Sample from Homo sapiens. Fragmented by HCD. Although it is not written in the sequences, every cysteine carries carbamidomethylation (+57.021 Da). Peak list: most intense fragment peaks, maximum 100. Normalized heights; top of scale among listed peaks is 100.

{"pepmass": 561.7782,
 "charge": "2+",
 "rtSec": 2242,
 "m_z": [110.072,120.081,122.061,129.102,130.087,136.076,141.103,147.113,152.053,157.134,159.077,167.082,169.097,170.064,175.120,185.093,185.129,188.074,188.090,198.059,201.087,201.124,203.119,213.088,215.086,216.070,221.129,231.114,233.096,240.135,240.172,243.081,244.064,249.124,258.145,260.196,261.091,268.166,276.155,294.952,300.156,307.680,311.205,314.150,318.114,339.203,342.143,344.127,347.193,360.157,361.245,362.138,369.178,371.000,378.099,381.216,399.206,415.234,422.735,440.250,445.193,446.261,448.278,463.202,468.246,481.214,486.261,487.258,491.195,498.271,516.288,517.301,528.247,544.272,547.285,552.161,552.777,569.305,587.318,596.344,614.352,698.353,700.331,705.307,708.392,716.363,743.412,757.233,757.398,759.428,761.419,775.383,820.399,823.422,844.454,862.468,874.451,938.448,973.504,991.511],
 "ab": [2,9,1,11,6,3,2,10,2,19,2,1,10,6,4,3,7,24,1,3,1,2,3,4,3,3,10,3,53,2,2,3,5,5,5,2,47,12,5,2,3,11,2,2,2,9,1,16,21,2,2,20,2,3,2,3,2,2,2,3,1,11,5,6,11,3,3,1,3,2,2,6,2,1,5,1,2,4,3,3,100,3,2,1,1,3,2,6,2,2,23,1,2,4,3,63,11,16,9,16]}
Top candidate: METFPAVAEK, probability 99%
PTMs: none
Formula: C50H79N11O16S
Precursor mass error: -0.8 ppm
Cleavages seen: 9 of 9
From protein: Telomerase-binding protein EST1A (SMG6, Q86US8)
Protein positions: 909-918
Protein's organism: Homo sapiens
Measured neutral mass: 1121.542 Da
Peaks accounted for: imm F (120.08), y(1)-H2O (129.10), y(1)-NH3 (130.09), PA-CO internal (141.10), y(1) (147.11), PA internal (169.10), AE internal (201.09), TF-CO internal (221.13), TF-H2O internal (231.11), a(2) (233.10), b(2)-H2O (243.08), TF internal (249.12), y(2)-H2O (258.15), b(2) (261.09), PAV internal (268.17), y(2) (276.16), VAE internal (300.16), y(6)++ (307.68), PAVA internal (339.20), b(3)-H2O (344.13), y(3) (347.19), b(3) (362.14), y(7)++ (381.22), FPAV internal (415.23), y(8)-H2O++ (422.74), y(4) (446.26), PAVAE internal (468.25), y(9)-H2O++ (487.26), b(4)-H2O (491.20), y(5) (517.30), parent-H2O++ (552.78), y(6)-H2O (596.34), y(6) (614.35), y(7)-H2O (743.41), y(7) (761.42), y(8)-H2O (844.45), y(8) (862.47), y(9)-H2O (973.50), y(9) (991.51)